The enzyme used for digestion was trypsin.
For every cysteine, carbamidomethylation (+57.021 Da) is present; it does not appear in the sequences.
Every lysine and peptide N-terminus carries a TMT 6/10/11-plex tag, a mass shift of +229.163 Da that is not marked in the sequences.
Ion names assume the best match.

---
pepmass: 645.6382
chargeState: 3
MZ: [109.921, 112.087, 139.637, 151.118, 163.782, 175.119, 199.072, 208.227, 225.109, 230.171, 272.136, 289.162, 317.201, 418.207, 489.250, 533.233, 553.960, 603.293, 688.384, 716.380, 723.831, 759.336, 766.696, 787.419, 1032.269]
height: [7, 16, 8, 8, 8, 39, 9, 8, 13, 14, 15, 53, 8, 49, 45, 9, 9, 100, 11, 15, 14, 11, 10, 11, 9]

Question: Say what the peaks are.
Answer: {"y1 +R": 175.12, "y2 +N": 289.16, "y3 +E": 418.21, "y4 +D": 533.23, "y12++": 723.83, "b1 +S": 317.20, "b3 +GD": 489.25, "b4 +N": 603.29, "b5 +L": 716.38, "b6 +A": 787.42, "y2-NH3": 272.14, "y6-NH3": 759.34, "a5": 688.38, "R-NH3 immonium": 112.09, "whole tag": 230.17}

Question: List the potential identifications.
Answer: SGDNLAEENSRDENR
Confidence: 99%

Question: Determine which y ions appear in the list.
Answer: y1, y2, y3, y4 and y12.

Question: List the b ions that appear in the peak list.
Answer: b1, b3, b4, b5 and b6.